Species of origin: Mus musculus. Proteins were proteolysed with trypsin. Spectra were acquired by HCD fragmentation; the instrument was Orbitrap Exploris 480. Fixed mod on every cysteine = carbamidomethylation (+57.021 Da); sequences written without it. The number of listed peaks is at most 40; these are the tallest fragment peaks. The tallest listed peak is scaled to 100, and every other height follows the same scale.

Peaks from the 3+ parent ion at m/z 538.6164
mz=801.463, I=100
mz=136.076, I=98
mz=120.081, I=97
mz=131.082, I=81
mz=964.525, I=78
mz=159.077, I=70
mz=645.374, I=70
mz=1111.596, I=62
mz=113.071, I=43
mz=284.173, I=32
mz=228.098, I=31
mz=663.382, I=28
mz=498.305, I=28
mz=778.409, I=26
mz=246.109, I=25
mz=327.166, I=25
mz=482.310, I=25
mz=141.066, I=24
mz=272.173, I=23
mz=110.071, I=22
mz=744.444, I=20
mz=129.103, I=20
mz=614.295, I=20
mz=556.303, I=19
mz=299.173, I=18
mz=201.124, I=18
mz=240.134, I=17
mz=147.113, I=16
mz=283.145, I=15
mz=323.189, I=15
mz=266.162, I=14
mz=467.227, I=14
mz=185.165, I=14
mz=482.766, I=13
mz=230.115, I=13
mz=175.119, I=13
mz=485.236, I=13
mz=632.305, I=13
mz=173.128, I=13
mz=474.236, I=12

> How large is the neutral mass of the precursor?
(m/z − 1.00728) × 3 = 1612.827 Da.

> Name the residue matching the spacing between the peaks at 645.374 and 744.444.
Gap: 99.070 | Match: valine (V) | Residue mass: 99.068

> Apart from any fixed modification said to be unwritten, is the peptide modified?
None.

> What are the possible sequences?
#1 GTSGTVFYGVFTLHK (very strong)

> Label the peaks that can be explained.
110.071,imm H
120.081,imm F
129.103,y1-H2O
131.082,a2
136.076,imm Y
141.066,b2-H2O
147.113,y1
159.077,b2
173.128,internal TV-CO
201.124,internal TV
228.098,b3-H2O
246.109,b3
266.162,y2-H2O
284.173,y2
323.189,y5(2+)
467.227,internal VFYG
482.766,y8(2+)
485.236,b6-H2O
498.305,y4
556.303,y9(2+)
632.305,b7-H2O
645.374,y5
744.444,y6
801.463,y7
964.525,y8
1111.596,y9